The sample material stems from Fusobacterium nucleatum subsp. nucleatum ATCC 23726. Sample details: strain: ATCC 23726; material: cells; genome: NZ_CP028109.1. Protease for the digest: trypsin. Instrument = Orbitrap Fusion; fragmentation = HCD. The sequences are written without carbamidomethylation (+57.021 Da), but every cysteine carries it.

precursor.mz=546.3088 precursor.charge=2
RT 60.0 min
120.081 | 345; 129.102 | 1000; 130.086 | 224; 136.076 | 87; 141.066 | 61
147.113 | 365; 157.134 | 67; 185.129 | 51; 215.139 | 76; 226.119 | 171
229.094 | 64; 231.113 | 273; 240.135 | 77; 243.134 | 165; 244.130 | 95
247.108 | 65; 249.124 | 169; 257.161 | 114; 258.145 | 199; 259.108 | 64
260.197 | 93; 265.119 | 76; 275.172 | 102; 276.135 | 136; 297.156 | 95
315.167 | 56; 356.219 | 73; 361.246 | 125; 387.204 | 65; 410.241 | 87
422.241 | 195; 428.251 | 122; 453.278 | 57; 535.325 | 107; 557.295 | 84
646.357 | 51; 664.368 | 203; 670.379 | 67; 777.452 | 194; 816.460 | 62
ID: ADKIEIFQK (secure)
Modifications: none
Elemental formula: C50H82N12O15
Calculated mass: 1090.6023 Da
Error: +0.7 ppm
Bond coverage: 7 of 8
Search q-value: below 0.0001
Matched peaks:
129.10: y1-H2O
147.11: y1
120.08: F immonium
130.09: y1-NH3
664.37: y5
258.15: y2-NH3
422.24: y3
777.45: y6
243.13: internal-IE
276.14: internal-FQ
428.25: b4
257.16: y2-H2O
535.33: y4
275.17: y2
297.16: b3-H2O
244.13: internal-DK
410.24: b4-H2O
557.30: b5
215.14: internal-IE-CO
356.22: internal-IEI
670.38: b6
453.28: y7^2+
315.17: b3
646.36: y5-H2O